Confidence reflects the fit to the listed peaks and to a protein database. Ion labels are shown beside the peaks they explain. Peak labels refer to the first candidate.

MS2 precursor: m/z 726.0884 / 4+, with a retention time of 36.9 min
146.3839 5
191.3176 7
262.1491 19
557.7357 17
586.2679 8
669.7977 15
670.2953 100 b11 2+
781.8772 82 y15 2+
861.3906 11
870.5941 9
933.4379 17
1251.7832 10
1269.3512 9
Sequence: FEDHEVGWLPETQPQGSMNLDSGSLK
Confidence: possible, 60%
Runners-up: something unlisted, possible, 40%

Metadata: Sample species: Homo sapiens. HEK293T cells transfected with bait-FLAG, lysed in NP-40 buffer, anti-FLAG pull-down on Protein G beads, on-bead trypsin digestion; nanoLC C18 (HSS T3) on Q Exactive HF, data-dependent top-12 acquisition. Conditions of this sample: strain: HEK293T; material: cells (anti-FLAG pull-down from lysate); treatment: bait PAIP1-FLAG canonical (full-length). Proteins were digested with trypsin. Instrument = Q Exactive HF; fragmentation = HCD.